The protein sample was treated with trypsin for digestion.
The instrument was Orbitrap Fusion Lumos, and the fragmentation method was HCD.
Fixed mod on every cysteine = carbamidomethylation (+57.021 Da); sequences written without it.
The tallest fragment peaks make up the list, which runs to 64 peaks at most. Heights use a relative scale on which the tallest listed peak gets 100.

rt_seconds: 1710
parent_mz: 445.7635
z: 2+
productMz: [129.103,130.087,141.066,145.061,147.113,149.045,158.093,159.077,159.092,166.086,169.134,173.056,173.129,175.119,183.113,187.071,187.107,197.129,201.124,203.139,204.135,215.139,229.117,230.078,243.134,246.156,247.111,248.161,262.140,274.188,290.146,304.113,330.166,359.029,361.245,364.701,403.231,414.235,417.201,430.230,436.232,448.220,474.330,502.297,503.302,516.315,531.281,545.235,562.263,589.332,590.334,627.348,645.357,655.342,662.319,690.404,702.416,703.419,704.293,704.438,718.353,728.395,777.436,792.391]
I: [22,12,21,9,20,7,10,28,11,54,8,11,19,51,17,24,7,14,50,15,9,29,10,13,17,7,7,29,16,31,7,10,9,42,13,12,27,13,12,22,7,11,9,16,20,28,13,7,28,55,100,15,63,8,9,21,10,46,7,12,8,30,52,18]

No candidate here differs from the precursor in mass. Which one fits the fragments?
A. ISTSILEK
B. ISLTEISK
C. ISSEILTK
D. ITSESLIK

The answer is C, ISSEILTK.

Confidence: 99%
Fragment annotation:
* 129.103 = y1-H2O
* 130.087 = y1-NH3
* 147.113 = y1
* 173.129 = a2
* 183.113 = b2-H2O
* 201.124 = b2
* 248.161 = y2
* 361.245 = y3
* 417.201 = b4
* 474.330 = y4
* 690.404 = y6
* 777.436 = y7
Likely co-fragmented peptide: GEISVEVR [z=2] - y1 175.119, b2 187.071, y2 274.188, y3 403.231, y4 502.297, y5 589.332, y6 702.416